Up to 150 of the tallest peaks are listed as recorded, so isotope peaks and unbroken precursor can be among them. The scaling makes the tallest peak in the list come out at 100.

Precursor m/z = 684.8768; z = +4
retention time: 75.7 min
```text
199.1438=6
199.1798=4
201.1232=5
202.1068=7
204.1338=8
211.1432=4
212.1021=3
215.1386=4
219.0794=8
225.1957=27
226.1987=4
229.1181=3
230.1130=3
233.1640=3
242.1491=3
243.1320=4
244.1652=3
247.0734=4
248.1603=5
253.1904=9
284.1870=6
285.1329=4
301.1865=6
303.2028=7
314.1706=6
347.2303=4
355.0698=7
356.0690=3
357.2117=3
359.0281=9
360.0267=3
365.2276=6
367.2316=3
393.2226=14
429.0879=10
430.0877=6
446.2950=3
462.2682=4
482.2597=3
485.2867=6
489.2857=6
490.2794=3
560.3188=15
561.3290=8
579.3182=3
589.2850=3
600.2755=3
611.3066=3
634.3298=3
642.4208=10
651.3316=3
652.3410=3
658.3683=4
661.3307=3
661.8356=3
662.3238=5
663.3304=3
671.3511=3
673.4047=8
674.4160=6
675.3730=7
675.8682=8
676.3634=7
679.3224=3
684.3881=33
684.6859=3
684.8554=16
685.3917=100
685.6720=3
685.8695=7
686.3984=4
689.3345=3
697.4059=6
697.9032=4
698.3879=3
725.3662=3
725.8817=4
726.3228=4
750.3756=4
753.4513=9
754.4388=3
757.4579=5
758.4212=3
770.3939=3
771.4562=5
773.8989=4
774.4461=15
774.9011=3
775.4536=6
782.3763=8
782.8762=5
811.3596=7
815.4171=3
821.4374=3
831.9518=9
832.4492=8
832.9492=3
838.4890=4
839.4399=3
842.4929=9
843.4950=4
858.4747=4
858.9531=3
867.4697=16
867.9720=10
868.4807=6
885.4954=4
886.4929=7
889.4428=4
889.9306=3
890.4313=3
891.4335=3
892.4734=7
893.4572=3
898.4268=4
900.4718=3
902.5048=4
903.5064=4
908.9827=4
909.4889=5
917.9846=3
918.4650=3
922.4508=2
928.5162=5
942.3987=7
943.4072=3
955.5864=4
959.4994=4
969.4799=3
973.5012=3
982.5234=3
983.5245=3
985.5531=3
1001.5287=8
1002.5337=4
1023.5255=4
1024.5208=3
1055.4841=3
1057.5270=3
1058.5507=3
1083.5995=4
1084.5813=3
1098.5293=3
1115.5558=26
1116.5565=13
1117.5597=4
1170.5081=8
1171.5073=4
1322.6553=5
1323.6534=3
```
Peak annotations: y2 +GK 204.1338 | y3 +V 303.2028 | y4 +W 489.2857 | y5 +A 560.3188 | y6 +I 673.4047 | y7 +T 774.4461 | y8 +Q 902.5048 | b4 393.2226 | b5 +P 490.2794 | b7 +PA 658.3683 | b8 +L 771.4562 | b9 +A 842.4929 | b10 +I 955.5864 | b14^2 697.4059 | b17^2 +PDG 831.9518 | b18^2 +A 867.4697 | b19^2 +T 917.9846 | y8-17 885.4954 | y9-18 985.5531 | b8-18 753.4513 | b18-18^2 858.4747 | b19-18^2 908.9827 | b20-17^2 973.5012 | b21-18^2 1023.5255 | a4 365.2276 | internal GAT-18 212.1021 | internal GAT 230.1130 | b14^2+i 697.9032 | y7+i 775.4536 | b17^2+i 832.4492 | b17^2+2i 832.9492 | b9+i 843.4950 | b18^2+i 867.9720 | b18^2+2i 868.4807 | y8+i 903.5064 | b19-18^2+i 909.4889
Proposed peptide: AALHPPALAILSHTPDGATQTIAWVGK
Reliability: 0.99
Monoisotopic mass: 2735.4759 Da; Cleavages seen: 16 of 26; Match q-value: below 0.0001; Protein's organism: Mus musculus; Observed mass: 2735.478 Da

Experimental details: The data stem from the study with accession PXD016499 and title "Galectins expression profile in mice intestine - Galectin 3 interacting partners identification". The biological material was derived from Mus musculus. The sample: strain: C57BL/6; material: jejunum enterocytes. Digestion: trypsin. Fragmentation mode: HCD.